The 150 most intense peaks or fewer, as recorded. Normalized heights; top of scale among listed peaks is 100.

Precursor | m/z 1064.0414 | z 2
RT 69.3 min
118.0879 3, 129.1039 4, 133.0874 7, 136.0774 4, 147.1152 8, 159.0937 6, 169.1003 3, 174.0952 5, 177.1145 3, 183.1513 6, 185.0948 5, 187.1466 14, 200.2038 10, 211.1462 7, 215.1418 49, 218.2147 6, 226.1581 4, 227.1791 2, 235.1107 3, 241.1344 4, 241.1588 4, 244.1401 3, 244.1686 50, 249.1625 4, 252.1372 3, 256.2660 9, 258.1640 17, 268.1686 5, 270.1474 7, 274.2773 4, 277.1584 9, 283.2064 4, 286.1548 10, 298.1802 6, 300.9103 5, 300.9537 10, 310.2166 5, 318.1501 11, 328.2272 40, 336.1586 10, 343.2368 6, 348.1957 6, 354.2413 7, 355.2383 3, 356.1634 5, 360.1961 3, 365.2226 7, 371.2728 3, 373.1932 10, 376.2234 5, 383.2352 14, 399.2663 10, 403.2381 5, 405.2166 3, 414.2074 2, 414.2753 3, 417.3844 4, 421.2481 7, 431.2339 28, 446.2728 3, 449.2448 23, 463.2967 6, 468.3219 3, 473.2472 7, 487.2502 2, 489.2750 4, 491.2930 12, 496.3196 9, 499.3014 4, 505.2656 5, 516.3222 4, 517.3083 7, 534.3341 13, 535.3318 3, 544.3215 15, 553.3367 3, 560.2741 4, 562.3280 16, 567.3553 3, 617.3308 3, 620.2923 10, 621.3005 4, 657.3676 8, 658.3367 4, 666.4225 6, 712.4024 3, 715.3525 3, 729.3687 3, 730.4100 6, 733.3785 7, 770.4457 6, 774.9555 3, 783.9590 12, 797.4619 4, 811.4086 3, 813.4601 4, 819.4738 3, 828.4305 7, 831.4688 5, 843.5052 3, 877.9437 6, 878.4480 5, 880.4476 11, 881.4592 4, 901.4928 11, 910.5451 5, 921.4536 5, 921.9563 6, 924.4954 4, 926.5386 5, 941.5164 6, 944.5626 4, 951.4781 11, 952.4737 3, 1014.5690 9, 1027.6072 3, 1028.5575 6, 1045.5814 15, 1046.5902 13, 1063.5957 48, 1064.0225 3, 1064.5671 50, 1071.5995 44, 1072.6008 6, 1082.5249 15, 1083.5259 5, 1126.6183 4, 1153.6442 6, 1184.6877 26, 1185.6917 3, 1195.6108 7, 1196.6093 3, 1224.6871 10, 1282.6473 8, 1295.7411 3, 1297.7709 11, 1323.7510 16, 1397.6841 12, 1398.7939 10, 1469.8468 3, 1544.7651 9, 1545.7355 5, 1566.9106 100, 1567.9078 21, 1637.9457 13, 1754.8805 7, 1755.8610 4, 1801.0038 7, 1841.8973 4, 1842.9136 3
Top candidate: WVSPLFDSLMAFIDETQK
Est. probability: 99%
Other contenders: none
PTMs: none; Precursor mass error: +13.5 ppm; Explained intensity: 15%; Bonds covered: 13 of 17; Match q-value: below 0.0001; Neutral mass: 2126.068 Da
Labelled peaks:
mz,ion
147.1152,y1
376.2234,y3
505.2656,y4
620.2923,y5
733.3785,y6
880.4476,y7
951.4781,y8
1082.5249,y9
1195.6108,y10
1282.6473,y11
1397.6841,y12
1754.8805,y15
877.9437,y15(2+)
1841.8973,y16
921.4536,y16(2+)
286.1548,b2
373.1932,b3
129.1039,y1-H2O
487.2502,y4-H2O
258.1640,a2
159.0937,imm(W)
621.3005,y5 isotope
878.4480,y15(2+) isotope
921.9563,y16(2+) isotope
952.4737,y8 isotope
1083.5259,y9 isotope
1196.6093,y10 isotope
1842.9136,y16 isotope

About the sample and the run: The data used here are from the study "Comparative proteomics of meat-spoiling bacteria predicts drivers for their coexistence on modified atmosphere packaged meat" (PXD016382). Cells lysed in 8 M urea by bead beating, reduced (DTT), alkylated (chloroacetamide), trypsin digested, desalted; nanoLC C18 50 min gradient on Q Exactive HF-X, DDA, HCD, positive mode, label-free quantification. Conditions of this sample: material: bacterial cells; medium: meat simulation medium; time: exponential growth phase. Proteins were proteolysed with trypsin. Acquisition details: instrument Q Exactive HF-X, fragmentation HCD.